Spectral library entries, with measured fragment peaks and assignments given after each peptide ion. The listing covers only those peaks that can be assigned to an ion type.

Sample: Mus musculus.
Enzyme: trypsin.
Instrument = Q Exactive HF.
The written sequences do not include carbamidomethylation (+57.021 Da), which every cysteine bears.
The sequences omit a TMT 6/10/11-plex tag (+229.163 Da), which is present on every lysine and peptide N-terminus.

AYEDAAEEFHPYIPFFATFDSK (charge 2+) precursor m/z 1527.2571
102.055 2 E immonium
110.072 31 H immonium
120.081 9 F immonium
136.076 4 Y immonium
201.087 2 internal AE
217.134 12 internal PF-CO
230.170 84 intact tag
233.128 15 internal PY-CO
235.119 10 internal HP
245.129 19 internal PF
257.140 4 internal FH-CO
259.093 3 internal EE
261.124 22 internal PY
273.213 15 a1
285.135 6 internal FH
301.207 33 b1
330.129 2 internal AEE
374.208 5 internal PYI
376.276 21 y1
392.197 15 internal PFF
396.167 2 internal EFH-H2O
398.182 4 internal HPY
408.141 2 internal YED
414.177 4 internal EFH
436.276 9 a2
445.297 3 y2-H2O
463.235 8 internal PFFA
463.308 98 y2
464.271 20 b2
471.261 2 internal PYIP
511.268 2 internal HPYI
543.221 2 internal EEFH
560.326 2 y3-H2O
564.283 3 internal PFFAT
565.321 8 a3
578.335 17 y3
593.314 22 b3
690.329 2 b4-H2O
708.341 100 b4
725.404 14 y4
745.343 2 b11^2
751.383 5 a5
779.378 40 b5
808.442 3 y5-H2O
822.421 8 a6
826.452 15 y5
850.415 36 b6
897.489 13 y6
951.464 9 a7
961.448 2 b7-H2O
979.458 45 b7
1044.558 8 y7
1080.507 11 a8
1090.492 4 b8-H2O
1108.501 62 b8
1191.627 2 y8
1227.574 12 a9
1237.558 2 b9-H2O
1255.569 28 b9
1270.668 3 y9-H2O
1288.679 29 y9
1364.634 7 a10
1392.629 9 b10
1401.762 3 y10
1661.880 4 y12
Confidence: 99%